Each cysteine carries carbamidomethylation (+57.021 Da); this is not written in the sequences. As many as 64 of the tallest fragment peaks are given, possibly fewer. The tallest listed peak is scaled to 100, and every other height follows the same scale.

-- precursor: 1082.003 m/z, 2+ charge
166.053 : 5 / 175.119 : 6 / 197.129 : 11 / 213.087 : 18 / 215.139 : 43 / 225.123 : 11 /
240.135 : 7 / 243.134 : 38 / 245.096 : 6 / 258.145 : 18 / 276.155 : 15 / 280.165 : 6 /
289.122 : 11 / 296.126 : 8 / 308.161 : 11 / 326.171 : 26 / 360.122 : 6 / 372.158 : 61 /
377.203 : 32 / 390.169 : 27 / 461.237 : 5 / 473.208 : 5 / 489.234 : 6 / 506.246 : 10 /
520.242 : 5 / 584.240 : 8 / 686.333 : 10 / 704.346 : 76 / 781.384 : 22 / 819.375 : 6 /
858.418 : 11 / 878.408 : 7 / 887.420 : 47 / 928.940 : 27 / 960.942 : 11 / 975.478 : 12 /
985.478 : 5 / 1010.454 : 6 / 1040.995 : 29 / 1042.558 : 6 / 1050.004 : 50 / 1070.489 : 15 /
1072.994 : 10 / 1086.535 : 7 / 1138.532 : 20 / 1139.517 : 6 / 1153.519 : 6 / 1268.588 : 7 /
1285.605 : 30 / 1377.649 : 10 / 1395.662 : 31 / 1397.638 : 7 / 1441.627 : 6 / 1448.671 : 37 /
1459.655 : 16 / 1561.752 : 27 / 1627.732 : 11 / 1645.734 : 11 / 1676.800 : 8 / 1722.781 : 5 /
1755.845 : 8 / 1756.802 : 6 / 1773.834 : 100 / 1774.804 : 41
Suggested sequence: EIM[Oxidation]PDLYFYRDPTETEK (0.99)
Modifications: oxidation on M3
Monoisotopic mass: 2161.9878 Da
Intensity explained: 76%
Cleavages seen: 12 of 16
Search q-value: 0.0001
Protein's organism: Caenorhabditis elegans
Order not shown by the fragments: E1-I2, P4-D5, P12-T13, E16-K17
Assignments: 213.087: int PD, 215.139: a2, 225.123: b2-18, 243.134: b2, 245.096: int M[Oxidation]P, 258.145: y2-18, 276.155: y2, 326.171: b3-64, 360.122: int M[Oxidation]PD, 372.158: b3-18, 377.203: y3, 390.169: b3, 473.208: int IM[Oxidation]PD, 489.234: int PDLY, 506.246: y4, 584.240: b5-18, 686.333: y6-18, 704.346: y6, 781.384: y12^2+, 819.375: y7, 887.420: y14^2+, 928.940: y15-64^2+, 960.942: y15^2+, 975.478: y8, 1050.004: precursor-64^2+, 1072.994: precursor-18^2+, 1138.532: y9, 1268.588: y10-17, 1285.605: y10, 1395.662: b11-64, 1448.671: y11, 1459.655: b11, 1561.752: y12, 1756.802: y14-17, 1773.834: y14

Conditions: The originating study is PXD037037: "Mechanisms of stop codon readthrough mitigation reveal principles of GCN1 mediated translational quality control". The study covers Caenorhabditis elegans and Homo sapiens. The proteins underwent trypsin digestion. These are HCD spectra acquired on Q Exactive HF.